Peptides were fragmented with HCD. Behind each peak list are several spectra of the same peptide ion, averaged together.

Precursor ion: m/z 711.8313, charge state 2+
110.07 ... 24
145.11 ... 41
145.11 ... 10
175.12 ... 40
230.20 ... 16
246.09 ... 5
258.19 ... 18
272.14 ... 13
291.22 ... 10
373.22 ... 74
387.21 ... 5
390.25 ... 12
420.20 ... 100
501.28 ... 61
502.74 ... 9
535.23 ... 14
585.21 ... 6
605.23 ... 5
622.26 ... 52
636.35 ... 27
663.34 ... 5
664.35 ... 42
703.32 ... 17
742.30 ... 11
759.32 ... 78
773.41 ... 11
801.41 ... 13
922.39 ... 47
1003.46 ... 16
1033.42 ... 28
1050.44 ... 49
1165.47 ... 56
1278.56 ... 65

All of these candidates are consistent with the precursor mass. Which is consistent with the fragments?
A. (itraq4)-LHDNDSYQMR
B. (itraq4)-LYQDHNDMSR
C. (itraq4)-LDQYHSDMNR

Candidate C: (itraq4)-LDQYHSDMNR.

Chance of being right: 99%
Fragment matches: 110.07 immonium H, 145.11 cleaved tag, 175.12 y1, 230.20 a1, 246.09 MN internal, 258.19 b1, 272.14 y2-17, 373.22 b2, 420.20 y3, 501.28 b3, 535.23 y4, 605.23 y5-17, 622.26 y5, 636.35 a4, 664.35 b4, 703.32 parent-17^2, 742.30 y6-17, 759.32 y6, 773.41 a5, 801.41 b5, 922.39 y7, 1003.46 b7, 1033.42 y8-17, 1050.44 y8, 1165.47 y9